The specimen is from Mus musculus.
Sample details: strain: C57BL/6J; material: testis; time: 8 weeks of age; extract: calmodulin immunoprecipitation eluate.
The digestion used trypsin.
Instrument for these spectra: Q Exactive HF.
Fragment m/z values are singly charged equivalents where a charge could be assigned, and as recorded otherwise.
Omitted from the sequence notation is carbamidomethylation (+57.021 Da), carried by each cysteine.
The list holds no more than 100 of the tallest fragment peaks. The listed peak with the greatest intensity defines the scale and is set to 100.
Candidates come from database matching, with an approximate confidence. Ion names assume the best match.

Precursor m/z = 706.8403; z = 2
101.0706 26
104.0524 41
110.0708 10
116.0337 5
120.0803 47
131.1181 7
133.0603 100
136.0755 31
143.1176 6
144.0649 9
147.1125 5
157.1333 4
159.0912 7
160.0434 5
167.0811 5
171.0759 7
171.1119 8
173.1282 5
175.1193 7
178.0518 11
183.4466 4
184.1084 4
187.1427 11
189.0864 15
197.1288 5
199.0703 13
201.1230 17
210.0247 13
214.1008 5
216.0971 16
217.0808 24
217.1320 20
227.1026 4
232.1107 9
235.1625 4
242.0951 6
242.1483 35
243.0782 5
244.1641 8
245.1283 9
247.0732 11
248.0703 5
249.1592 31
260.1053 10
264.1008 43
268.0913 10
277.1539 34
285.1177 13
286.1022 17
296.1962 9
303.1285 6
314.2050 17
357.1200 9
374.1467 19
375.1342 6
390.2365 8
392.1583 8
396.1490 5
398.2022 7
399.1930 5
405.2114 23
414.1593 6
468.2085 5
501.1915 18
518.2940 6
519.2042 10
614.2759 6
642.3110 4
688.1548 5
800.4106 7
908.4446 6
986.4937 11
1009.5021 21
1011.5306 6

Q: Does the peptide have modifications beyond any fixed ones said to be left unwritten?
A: None to report.

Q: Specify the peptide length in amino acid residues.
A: Residue count: 12.

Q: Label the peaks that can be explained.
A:
* 133.0603 = y1 +N
* 264.1008 = y2 +M
* 392.1583 = y3 +Q
* 217.0808 = b2 +DT
* 519.2042 = b5 +SQS
* 116.0337 = y1-NH3
* 247.0732 = y2-NH3
* 374.1467 = y3-H2O
* 375.1342 = y3-NH3
* 199.0703 = b2-H2O
* 286.1022 = b3-H2O
* 414.1593 = b4-H2O
* 501.1915 = b5-H2O
* 614.2759 = b6-H2O
* 189.0864 = a2
* 285.1177 = int. SQS-H2O
* 296.1962 = int. SIL-H2O
* 303.1285 = int. SQS
* 314.2050 = int. SIL
* 390.2365 = int. ILY
* 405.2114 = int. YLQ
* 518.2940 = int. LYLQ
* 101.0706 = immonium Q
* 104.0524 = immonium M
* 136.0755 = immonium Y

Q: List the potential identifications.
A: DTSQSILYLQMN, very high

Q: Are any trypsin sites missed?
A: No, none.

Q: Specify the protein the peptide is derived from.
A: Ig heavy chain V regions TEPC 15/S107/HPCM1/HPCM2/HPCM3 (P01787), residues 75 to 86 (not unique: other genes encoding it, 9).